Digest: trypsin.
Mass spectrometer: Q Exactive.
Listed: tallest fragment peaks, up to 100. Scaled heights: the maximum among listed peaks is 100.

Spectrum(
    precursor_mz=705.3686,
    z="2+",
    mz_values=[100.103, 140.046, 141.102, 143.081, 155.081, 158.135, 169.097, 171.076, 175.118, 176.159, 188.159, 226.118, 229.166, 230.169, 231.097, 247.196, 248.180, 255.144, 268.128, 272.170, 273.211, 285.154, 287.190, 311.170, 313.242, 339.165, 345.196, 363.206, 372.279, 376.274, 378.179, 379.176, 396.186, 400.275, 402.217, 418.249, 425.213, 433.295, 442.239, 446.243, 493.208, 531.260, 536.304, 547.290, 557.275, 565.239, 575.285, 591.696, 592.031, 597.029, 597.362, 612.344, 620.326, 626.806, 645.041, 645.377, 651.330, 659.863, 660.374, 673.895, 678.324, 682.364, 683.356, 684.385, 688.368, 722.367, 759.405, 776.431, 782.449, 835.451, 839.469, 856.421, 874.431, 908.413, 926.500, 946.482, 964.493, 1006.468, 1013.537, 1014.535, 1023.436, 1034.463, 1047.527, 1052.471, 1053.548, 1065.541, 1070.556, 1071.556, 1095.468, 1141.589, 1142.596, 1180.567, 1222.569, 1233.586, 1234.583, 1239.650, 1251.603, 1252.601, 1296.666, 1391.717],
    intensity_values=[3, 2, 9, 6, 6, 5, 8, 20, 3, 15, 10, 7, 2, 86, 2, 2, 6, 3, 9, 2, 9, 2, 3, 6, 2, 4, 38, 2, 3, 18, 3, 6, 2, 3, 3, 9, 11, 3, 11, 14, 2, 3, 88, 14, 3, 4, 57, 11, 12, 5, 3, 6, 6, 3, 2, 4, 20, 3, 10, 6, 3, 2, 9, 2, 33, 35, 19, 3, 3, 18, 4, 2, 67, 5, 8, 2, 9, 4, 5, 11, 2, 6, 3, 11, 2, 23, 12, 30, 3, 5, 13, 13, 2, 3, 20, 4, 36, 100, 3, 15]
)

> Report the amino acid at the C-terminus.
Lysine, written K.

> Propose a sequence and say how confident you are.
[TMT6plex]-DTEIADC[Carbamidomethyl]K[TMT6plex] (99%)

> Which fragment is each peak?
230.169 intact tag
231.097 internal TE
345.196 b1
376.274 y1
418.249 a2
446.243 b2
536.304 y2
547.290 a3
557.275 b3-H2O
575.285 b3
651.330 y3
660.374 a4
688.368 b4
722.367 y4
759.405 b5
835.451 y5
856.421 b6-H2O
874.431 b6
946.482 y6-H2O
964.493 y6
1006.468 a7
1034.463 b7
1047.527 y7-H2O
1065.541 y7